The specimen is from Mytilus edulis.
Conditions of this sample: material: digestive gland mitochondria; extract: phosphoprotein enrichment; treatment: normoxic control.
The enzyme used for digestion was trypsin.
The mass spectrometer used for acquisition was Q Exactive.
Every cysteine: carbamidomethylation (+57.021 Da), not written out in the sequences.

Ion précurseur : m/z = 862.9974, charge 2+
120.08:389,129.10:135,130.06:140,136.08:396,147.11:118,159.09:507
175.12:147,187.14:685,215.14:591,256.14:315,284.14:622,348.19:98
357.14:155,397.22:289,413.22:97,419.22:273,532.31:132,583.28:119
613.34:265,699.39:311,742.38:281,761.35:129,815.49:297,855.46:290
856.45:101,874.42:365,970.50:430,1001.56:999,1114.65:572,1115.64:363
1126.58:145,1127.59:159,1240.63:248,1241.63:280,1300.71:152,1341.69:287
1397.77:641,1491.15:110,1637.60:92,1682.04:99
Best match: TLIPWLGEGLLIAGGSK
Confidence: very strong
Modified residues: none
Formula: C81H133N19O22
Calculated mass: 1723.9873 Da
Precursor mass error: -4.1 ppm
Explained intensity: 57%
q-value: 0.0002
Stretches of unproven order: T1-L2, G7-E8, G9-L11, G14-S16
Matched peaks: 129.10 y1-H2O | 147.11 y1 | 159.09 Imm-W | 187.14 a2 | 215.14 b2 | 256.14 int PW-CO | 284.14 int PW | 348.19 y4 | 397.22 int IPW | 419.22 y5 | 532.31 y6 | 699.39 y14²⁺ | 815.49 y9 | 1001.56 y11 | 1114.65 y12 | 1300.71 y13 | 1397.77 y14